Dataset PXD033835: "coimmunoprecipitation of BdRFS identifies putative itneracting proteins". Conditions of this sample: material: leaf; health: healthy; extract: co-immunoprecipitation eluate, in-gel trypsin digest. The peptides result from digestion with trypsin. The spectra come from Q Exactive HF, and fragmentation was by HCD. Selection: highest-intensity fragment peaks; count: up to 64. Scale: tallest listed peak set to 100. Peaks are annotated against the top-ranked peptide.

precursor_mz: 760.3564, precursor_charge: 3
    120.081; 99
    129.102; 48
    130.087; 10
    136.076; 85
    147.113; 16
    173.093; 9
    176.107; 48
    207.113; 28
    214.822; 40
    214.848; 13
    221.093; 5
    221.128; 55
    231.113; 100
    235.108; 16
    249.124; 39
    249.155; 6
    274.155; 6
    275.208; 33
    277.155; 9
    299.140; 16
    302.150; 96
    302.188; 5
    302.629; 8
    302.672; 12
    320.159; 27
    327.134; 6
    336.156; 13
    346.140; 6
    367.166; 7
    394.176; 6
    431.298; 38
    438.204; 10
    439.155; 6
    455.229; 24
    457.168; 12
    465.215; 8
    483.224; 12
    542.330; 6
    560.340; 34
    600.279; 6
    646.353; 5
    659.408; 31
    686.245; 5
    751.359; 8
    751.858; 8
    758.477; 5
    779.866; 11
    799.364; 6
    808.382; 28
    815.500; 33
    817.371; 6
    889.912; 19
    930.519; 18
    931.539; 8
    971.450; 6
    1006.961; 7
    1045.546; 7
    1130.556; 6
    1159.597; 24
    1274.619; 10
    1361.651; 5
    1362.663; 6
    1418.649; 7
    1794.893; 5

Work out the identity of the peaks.
147.11: y(1), 275.21: y(2), 431.30: y(4), 560.34: y(5), 659.41: y(6), 758.48: y(7), 815.50: y(8), 930.52: y(9), 1045.55: y(10), 1159.60: y(12), 1274.62: y(13), 1361.65: y(14), 249.12: b(2), 320.16: b(3), 483.22: b(4), 129.10: y(1)-H2O, 130.09: y(1)-NH3, 542.33: y(5)-H2O, 751.36: y(16)-H2O^2, 751.86: y(16)-NH3^2, 779.87: y(17)-H2O^2, 808.38: y(18)-H2O^2, 889.91: y(19)-H2O^2, 971.45: y(20)-H2O^2, 1006.96: y(21)-H2O^2, 231.11: b(2)-H2O, 302.15: b(3)-H2O, 465.22: b(4)-H2O, 221.13: a(2), 455.23: a(4), 173.09: internal TA, 207.11: internal AY-CO, 221.09: internal YG, 235.11: internal AY, 299.14: internal YY-CO, 327.13: internal YY, 336.16: internal TAY, 120.08: Imm-F, 136.08: Imm-Y, 1362.66: y(14)+i

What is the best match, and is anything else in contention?
1) FTAYYGGTGSDGGDDGVVEGVKK | confident, 99%

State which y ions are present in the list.
y1, y2, y4, y5, y6, y7, y8, y9, y10, y12, y13 and y14.

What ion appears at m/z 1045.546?
At m/z 1045.546: y(10), corresponding to the last 10 residues (DDGVVEGVKK), charge 1+.